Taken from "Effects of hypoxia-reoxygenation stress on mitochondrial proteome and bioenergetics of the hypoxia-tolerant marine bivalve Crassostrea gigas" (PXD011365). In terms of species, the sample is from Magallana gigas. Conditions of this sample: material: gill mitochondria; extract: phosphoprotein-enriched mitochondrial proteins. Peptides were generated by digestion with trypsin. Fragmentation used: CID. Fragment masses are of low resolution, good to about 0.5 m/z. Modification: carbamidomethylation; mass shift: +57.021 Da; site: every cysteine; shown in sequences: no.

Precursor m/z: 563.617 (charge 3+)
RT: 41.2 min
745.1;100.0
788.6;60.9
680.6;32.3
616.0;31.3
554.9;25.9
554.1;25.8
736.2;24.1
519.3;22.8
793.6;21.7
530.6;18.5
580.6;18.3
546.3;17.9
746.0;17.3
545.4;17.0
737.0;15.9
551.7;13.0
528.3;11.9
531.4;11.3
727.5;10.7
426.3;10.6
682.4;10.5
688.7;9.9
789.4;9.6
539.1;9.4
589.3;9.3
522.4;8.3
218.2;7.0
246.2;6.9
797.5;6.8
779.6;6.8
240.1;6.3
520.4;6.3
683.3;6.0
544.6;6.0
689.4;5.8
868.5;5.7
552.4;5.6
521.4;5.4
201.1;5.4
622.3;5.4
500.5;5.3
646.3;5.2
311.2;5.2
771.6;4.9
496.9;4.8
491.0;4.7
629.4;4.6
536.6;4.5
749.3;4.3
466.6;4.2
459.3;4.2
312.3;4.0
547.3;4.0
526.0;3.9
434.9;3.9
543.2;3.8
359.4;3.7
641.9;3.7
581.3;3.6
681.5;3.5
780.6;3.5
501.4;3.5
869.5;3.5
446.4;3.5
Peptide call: LSEEAVKQDQDLDAK (prob. 99%)
PTMs: none
Formula: C70H117N19O29
Theoretical neutral mass: 1687.8265 Da
Intensity explained: 40%
Bond coverage: 9 of 14
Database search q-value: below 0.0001
Measured neutral mass: 1687.829 Da
What each peak is: y2 +AK 218.2; y4 +LD 446.4; y6 +QD 689.4; y9(2+) +KQD 530.6; y10(2+) +V 580.6; y11(2+) +A 616.0; y12(2+) +E 680.6; y13(2+) +E 745.1; y14(2+) +S 788.6; b4 459.3; b6 +AV 629.4; b11(2+) 622.3; b13-H2O(2+) 727.5